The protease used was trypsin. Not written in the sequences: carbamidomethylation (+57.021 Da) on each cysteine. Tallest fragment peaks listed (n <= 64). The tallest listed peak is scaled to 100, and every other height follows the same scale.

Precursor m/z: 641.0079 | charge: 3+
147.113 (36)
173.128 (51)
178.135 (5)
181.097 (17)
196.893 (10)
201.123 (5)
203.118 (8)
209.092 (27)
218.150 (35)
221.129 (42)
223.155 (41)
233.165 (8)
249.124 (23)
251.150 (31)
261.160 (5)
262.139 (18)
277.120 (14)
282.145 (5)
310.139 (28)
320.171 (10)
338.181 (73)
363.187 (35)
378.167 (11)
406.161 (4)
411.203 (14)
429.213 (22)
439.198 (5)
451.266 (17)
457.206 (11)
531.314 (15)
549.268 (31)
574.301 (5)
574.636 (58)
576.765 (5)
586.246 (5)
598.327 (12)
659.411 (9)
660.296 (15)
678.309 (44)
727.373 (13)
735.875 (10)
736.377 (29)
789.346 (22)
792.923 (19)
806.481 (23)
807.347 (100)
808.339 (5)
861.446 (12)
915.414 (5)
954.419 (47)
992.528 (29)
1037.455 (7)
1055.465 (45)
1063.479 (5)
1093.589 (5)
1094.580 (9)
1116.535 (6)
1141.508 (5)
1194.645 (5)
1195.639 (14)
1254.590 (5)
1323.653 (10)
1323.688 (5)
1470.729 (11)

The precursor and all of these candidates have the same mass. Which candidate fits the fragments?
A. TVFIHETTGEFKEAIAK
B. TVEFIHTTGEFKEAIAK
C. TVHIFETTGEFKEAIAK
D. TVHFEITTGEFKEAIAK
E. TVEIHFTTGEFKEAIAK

TVHIFETTGEFKEAIAK, listed as C. b and y ions matched in the spectrum: 12 for A, 10 for B, 16 for C, 11 for D and 10 for E.

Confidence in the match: confident
Peak annotations: 147.113 y(1), 173.128 a(2), 201.123 b(2), 218.150 y(2), 320.171 b(3)-H2O, 338.181 b(3), 378.167 internal-FET, 451.266 b(4), 531.314 y(5), 549.268 b(10)-H2O++, 574.301 y(15)+++, 598.327 b(5), 659.411 y(6), 727.373 b(6), 735.875 y(13)++, 806.481 y(7), 992.528 y(9), 1093.589 y(10), 1194.645 y(11), 1323.688 y(12), 1470.729 y(13)